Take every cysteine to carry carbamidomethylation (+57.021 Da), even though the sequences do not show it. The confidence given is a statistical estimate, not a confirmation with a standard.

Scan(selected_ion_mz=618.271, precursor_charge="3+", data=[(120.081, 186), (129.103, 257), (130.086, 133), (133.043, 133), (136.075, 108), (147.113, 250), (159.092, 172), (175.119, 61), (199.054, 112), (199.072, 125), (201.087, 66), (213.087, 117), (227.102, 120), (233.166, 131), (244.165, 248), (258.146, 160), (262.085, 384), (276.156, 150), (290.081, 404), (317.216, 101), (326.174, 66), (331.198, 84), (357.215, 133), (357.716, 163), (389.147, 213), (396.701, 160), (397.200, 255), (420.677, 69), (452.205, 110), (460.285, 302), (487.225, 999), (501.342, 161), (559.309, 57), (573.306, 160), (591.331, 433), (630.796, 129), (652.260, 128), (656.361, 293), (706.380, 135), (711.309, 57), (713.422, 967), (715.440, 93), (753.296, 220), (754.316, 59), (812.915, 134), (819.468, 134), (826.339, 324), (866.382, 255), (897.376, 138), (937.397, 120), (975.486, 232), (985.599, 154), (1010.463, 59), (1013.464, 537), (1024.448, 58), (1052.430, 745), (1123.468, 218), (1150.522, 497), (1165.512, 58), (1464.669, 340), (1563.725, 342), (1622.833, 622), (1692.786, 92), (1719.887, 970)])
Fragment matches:
147.113 y1 +K
276.156 y2 +E
652.260 y5 +CTD
866.382 y7 +LT
1013.464 y8 +F
1150.522 y9 +H
1464.669 y11 +WQ
1563.725 y12 +V
1692.786 y13 +E
290.081 b2 +CE
389.147 b3 +V
420.677 b6(2+) +WQH
129.103 y1-H2O
130.086 y1-NH3
258.146 y2-H2O
630.796 y10-H2O(2+)
133.043 a1
262.085 a2
452.205 internal WQH
120.081 immonium F
159.092 immonium W
Leading candidate: CEVWQHFLTCTDEK
P(correct): 99%
Elemental formula: C80H117N21O26S2; Share of listed intensity explained: 33%; Bond coverage: 9 of 13; Neutral mass: 1851.791 Da; Stretches of unproven order: W4-Q5, L8-T9, C10-D12

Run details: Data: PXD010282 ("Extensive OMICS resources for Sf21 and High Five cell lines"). Species listed for the study: Spodoptera frugiperda and Trichoplusia ni. Proteogenomic resource study building genome assemblies and gene predictions for the insect cell lines Sf21 (Spodoptera frugiperda) and High Five (Trichoplusia ni). Deep proteomes of each cell line were acquired to validate predicted genes; there is no experimental treatment. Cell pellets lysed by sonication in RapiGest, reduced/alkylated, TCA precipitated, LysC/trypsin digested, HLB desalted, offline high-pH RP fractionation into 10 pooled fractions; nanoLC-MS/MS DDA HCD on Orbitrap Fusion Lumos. Protease used: trypsin. Where isotope peaks gave a fragment's charge, it was converted to its singly charged m/z.